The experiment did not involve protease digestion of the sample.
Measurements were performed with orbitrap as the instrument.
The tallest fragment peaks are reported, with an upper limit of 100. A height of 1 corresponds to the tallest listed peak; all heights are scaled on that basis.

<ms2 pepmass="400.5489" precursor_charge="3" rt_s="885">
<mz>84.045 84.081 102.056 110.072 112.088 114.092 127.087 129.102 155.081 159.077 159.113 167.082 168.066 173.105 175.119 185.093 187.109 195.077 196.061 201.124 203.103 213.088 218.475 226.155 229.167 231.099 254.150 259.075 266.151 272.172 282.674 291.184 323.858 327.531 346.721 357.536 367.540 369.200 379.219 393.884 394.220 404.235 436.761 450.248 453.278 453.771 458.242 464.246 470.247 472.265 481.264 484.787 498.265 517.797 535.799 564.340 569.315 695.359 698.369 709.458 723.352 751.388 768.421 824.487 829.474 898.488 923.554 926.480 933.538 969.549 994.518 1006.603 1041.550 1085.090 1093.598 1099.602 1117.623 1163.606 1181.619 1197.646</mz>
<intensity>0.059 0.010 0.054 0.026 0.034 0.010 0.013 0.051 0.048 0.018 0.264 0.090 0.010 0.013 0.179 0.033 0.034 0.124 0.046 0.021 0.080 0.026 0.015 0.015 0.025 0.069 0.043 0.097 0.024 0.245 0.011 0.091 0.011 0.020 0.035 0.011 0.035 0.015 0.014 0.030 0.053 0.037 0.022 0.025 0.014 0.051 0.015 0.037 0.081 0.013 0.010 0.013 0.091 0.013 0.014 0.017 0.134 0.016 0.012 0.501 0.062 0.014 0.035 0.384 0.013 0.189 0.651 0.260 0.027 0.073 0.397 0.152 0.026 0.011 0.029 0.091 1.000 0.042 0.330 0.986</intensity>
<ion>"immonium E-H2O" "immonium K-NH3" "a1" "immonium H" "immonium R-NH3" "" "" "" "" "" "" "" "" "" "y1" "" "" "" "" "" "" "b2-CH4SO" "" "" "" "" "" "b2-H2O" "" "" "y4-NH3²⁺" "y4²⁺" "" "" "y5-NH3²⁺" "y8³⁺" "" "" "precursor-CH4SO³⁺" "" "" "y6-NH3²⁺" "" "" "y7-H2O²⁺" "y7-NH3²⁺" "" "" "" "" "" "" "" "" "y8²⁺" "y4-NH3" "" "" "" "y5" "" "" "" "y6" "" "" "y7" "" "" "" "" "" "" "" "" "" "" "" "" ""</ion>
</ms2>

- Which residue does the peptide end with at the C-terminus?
  Arginine, i.e. R.

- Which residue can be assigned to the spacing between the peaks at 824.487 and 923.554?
  With a residue mass of 99.068, valine (V) matches the gap of 99.067.

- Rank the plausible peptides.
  {"EM(ox)VDKHIRR": "99%"}